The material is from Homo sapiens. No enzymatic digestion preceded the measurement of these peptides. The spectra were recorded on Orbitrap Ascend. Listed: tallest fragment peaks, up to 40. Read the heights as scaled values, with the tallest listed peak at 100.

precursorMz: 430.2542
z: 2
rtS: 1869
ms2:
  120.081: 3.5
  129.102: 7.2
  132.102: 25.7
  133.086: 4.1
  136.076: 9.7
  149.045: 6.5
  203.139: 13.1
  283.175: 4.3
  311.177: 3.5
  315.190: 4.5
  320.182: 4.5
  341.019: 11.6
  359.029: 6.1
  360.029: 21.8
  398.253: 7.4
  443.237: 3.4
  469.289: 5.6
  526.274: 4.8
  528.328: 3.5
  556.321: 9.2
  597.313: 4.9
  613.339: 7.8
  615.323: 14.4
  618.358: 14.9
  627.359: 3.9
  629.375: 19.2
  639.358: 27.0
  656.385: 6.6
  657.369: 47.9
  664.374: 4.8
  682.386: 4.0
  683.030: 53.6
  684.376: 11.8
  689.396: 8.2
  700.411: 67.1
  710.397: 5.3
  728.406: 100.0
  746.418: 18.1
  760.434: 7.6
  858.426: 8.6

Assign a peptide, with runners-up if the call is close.
LQRASTAL [confident, 99%]

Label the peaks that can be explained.
m/z 132.10: y1
m/z 203.14: y2
m/z 320.18: b6-H2O++
m/z 398.25: b3
m/z 443.24: int. QRAS
m/z 469.29: b4
m/z 528.33: a5
m/z 556.32: b5
m/z 618.36: y6
m/z 629.38: a6
m/z 639.36: b6-H2O
m/z 657.37: b6
m/z 700.41: a7
m/z 710.40: b7-H2O
m/z 728.41: b7
m/z 746.42: y7

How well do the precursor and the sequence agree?
The theoretical value, m/z 430.2534, yields a relative error of +1.8 ppm.